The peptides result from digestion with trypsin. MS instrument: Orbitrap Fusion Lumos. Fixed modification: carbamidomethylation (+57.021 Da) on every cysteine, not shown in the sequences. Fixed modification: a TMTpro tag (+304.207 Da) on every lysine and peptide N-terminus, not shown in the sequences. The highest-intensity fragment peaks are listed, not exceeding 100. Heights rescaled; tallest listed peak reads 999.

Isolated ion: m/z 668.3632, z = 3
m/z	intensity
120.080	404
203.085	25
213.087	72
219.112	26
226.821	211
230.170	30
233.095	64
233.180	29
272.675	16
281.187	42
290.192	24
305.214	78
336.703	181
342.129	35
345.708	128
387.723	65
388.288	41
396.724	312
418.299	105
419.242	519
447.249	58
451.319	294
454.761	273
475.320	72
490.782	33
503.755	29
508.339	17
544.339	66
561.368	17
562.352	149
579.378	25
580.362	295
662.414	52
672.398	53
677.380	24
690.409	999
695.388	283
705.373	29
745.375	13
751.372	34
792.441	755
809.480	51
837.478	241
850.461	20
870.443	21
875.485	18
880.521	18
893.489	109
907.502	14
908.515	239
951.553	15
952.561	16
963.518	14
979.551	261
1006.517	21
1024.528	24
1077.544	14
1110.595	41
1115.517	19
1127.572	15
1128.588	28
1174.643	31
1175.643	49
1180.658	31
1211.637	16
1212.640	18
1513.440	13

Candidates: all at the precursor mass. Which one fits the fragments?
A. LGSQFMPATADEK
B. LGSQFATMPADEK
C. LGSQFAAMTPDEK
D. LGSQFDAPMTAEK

Choice C (LGSQFAAMTPDEK).

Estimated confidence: 99%
Fragment annotation: 451.319 is y1; 580.362 is y2; 695.388 is y3; 792.441 is y4; 396.724 is y4++; 893.489 is y5; 447.249 is y5++; 1024.528 is y6; 418.299 is b1; 475.320 is b2; 562.352 is b3; 690.409 is b4; 837.478 is b5; 908.515 is b6; 979.551 is b7; 1110.595 is b8; 1211.637 is b9; 677.380 is y3-H2O; 387.723 is y4-H2O++; 875.485 is y5-H2O; 1006.517 is y6-H2O; 544.339 is b3-H2O; 672.398 is b4-H2O; 662.414 is a4; 809.480 is a5; 880.521 is a6; 951.553 is a7; 203.085 is int. AM; 213.087 is int. PD; 219.112 is int. FA; 233.095 is int. MT; 342.129 is int. PDE; 120.080 is Imm-F; 305.214 is cleaved tag; 952.561 is a7 isotope; 1212.640 is b9 isotope